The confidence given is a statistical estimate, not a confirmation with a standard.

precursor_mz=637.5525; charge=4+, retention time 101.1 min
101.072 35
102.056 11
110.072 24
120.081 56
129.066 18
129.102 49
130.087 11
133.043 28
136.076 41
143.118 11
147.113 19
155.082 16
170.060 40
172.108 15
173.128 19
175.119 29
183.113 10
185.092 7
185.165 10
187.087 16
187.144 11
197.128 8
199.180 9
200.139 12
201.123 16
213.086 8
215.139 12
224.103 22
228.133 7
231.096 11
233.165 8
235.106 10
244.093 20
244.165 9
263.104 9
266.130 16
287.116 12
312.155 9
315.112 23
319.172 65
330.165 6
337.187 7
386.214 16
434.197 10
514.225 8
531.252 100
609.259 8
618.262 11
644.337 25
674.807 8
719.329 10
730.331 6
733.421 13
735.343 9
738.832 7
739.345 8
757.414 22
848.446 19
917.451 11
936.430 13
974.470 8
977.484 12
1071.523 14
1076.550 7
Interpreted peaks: 175.119 y1 +R | 319.172 y3 +GS | 434.197 y4 +D | 531.252 y5 +P | 266.130 y5++ | 644.337 y6 +L | 757.414 y7 +L | 917.451 y8 +C(+57.02) | 974.470 y9 +G | 1071.523 y10 +P | 618.262 b11++ | 674.807 b12++ +L | 738.832 b13++ +Q | 514.225 y5-NH3 | 609.259 b11-H2O++ | 730.331 b13-NH3++ | 102.056 a1 | 155.082 internal PG | 185.092 internal PD-CO | 213.086 internal PD | 315.112 internal PGC(+57.02) | 101.072 Imm-Q | 110.072 Imm-H | 120.081 Imm-F | 133.043 Imm-C(cam) | 136.076 Imm-Y
Suggested sequence: EGKYNHAAC(+57.02)FGLQPGC(+57.02)LLPDGSR 0.99
Mods: carbamidomethylation on C9 and carbamidomethylation on C16 | Monoisotopic mass: 2546.1795 Da | Error: +0.6 ppm | Matched intensity: 53% | Protein match: Neurolysin, mitochondrial (NLN, Q9BYT8) | Taxon: Homo sapiens | Order not shown by the fragments: E1-G11, G21-S22

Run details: Species sampled: Homo sapiens. Sample details: strain: ZR-75-1; material: cultured breast cancer cells; health: breast carcinoma cell line; method: label-free LC-MS/MS, Q Exactive. The digest was prepared with trypsin. The technique used to fragment the peptides was HCD.